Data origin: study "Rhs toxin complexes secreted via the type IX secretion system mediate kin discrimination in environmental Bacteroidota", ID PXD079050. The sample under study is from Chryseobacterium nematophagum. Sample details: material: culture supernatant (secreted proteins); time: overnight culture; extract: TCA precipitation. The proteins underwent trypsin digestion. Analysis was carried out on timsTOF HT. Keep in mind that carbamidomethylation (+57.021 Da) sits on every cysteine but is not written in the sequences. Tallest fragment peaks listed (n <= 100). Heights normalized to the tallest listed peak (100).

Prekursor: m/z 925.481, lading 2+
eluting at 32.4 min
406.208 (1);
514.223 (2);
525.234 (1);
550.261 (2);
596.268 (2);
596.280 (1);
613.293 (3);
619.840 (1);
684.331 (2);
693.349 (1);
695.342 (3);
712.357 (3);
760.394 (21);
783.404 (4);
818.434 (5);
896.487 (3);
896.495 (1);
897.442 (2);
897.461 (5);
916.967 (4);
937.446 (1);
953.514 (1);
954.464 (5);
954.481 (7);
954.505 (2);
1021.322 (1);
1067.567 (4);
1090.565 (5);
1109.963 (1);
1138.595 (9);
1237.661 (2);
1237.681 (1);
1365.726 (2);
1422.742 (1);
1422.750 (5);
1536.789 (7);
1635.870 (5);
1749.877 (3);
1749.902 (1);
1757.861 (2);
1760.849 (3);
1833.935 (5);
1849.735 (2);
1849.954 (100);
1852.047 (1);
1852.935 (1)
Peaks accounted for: 1849.954 [precursor], 760.394 [y_8], 1138.595 [y_12], 1536.789 [y_17], 954.481 [y_10], 818.434 [y_18++], 1635.870 [y_18], 1090.565 [b_12], 897.461 [y_9], 1067.567 [y_11], 783.404 [b_9], 916.967 [precursor-NH3++], 613.293 [b_7], 712.357 [b_8], 896.487 [b_10], 695.342 [b_8-NH3], 1365.726 [y_15], 596.268 [b_7-NH3], 1237.661 [y_13], 550.261 [y_6], 953.514 [b_11], 1422.742 [y_16], 937.446 [y_10-NH3], 406.208 [y_4], 525.234 [b_6-NH3]
Possible sequences:
1) VN[Deamidated]VNGGAVALGHPLGSSGSR	0.90
Modified residues: deamidation on N2
Chemical formula: C77H128N26O27
Intensity explained: 82%